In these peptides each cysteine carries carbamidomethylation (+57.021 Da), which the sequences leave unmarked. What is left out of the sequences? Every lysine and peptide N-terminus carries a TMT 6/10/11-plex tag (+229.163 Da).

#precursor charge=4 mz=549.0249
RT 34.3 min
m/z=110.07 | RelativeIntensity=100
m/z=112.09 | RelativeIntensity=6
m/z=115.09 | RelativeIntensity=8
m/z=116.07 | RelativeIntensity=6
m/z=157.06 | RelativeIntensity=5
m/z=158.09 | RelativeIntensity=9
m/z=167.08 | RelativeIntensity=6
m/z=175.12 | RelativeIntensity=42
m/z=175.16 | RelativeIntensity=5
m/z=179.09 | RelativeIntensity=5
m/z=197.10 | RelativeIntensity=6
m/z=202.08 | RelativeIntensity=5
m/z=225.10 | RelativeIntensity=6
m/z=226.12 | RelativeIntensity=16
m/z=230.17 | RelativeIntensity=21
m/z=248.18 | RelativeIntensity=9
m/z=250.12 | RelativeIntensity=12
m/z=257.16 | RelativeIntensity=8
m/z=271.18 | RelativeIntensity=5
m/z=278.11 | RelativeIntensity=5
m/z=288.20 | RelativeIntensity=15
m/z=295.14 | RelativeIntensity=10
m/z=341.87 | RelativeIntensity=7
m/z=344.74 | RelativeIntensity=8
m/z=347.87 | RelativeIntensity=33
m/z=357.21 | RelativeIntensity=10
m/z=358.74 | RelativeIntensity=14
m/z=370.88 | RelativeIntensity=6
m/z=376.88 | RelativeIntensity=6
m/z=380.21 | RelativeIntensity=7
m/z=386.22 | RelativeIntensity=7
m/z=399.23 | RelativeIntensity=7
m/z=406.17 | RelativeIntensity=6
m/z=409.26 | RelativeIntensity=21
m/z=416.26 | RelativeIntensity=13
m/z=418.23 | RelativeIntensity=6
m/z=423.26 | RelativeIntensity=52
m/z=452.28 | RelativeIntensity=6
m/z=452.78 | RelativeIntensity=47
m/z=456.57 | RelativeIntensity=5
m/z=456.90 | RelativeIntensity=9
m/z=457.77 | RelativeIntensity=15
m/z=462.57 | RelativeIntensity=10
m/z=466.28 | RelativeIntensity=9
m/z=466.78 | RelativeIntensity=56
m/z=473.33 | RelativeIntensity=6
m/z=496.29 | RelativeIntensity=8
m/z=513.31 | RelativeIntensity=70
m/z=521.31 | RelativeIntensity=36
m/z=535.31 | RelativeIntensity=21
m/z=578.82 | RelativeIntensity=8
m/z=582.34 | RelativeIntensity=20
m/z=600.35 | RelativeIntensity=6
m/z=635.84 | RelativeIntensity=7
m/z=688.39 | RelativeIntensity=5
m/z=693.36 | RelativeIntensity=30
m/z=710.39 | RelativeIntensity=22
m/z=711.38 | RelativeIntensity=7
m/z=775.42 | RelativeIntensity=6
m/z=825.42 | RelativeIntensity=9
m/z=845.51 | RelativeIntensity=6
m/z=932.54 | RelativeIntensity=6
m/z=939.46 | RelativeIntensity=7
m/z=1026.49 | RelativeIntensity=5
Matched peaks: y1 +R (175.12); y2 +I (288.20); y3 +Q (416.26); y4 +P (513.31); y4^2 (257.16); b2^2 +KE (358.74); b3 +E (845.51); b3^2 (423.26); b4 +S (932.54); b4^2 (466.78); b5^2 +H (535.31); b5^3 (357.21); b6^2 +S (578.82); b6^3 (386.22); b7^2 +N (635.84); b8^3 +D (462.57); y1-17 (158.09); y2-17 (271.18); y3-17 (399.23); y4-17 (496.29); y5-98 (582.34); y6-98 (710.39); y7-98 (825.42); y8-98 (939.46); y9-98 (1026.49); b4-18^2 (457.77); SH-28 internal (197.10); SN internal (202.08); SH internal (225.10); PQ internal (226.12); H immonium (110.07); R-17 immonium (112.09); whole tag (230.17)
Suggested sequence: KEESHSNDQS[+79.9663]PQIR
How sure: 0.99
Chemical formula: C82[13C]8H148N25[15N]2O34P; Calculated mass: 2192.0629 Da; Mass error: +3.5 ppm; Cleavages seen: 11 of 13; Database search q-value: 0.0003; Protein match: Echinoderm microtubule-associated protein-like 4 (EML4, Q9HC35); Location: 129-142; Organism: Homo sapiens; Residues whose order the peaks leave open: K1-E2, Q9-S10

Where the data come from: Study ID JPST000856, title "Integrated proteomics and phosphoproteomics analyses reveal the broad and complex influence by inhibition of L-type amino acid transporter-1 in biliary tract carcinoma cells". Origin (species): Homo sapiens. Recorded for this sample: strain: KKU-213; material: biliary tract cancer cells; extract: IMAC phosphopeptide enrichment. The peptides result from digestion with trypsin. MS used: Q Exactive.